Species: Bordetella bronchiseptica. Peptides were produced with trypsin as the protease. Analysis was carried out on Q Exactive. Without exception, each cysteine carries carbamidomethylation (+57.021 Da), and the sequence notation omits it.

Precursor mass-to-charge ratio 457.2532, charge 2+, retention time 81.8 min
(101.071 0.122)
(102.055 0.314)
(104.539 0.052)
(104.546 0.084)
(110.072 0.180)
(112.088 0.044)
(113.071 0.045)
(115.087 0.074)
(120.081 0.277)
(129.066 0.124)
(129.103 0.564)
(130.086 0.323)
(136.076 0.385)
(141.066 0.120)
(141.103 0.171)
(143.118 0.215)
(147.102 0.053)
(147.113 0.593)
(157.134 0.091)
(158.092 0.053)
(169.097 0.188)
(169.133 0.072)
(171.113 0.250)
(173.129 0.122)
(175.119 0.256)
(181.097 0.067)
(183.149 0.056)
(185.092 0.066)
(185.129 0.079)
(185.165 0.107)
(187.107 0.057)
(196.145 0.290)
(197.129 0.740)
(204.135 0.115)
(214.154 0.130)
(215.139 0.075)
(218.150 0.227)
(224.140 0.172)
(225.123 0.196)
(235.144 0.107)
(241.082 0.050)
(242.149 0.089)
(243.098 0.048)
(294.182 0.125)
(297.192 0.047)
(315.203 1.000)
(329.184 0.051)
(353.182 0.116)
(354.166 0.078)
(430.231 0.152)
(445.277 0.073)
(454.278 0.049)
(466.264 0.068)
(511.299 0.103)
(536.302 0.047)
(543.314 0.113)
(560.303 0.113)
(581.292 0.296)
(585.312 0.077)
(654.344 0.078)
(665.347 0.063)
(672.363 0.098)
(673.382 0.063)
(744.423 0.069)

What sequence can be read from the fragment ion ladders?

Precursor: m/z 457.2532; charge: 2+; neutral mass: 912.492 Da.

y series, read from the C-terminus, beginning at water plus a proton (19.018):
y1 147.113: +128.095 = K
y2 218.150: +71.037 = A
y3 315.203: +97.053 = P
y4 430.231: +115.028 = D
y5 543.314: +113.083 = L/I
y6 672.363: +129.049 = E
From the final y ion to the full peptide (MH+): 241.14 = tentatively L/I + Q, order unknown

From these steps alone: [241.14 Da]ELDPAK. Any L could be I.

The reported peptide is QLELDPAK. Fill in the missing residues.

241.14 Da is QL, whose residues add up to 241.143.
The whole peptide comes to 912.492 Da, against 912.492 measured.

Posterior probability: 0.99
Ion assignments:
101.07: a_1
102.06: imm E
129.10: y_1-H2O
130.09: y_1-NH3
147.11: y_1
214.15: a_2
218.15: y_2
224.14: b_2-H2O
225.12: b_2-NH3
242.15: b_2
297.19: y_3-H2O
315.20: y_3
353.18: b_3-H2O
354.17: b_3-NH3
430.23: y_4
466.26: b_4-H2O
543.31: y_5
581.29: b_5-H2O
654.34: y_6-H2O
672.36: y_6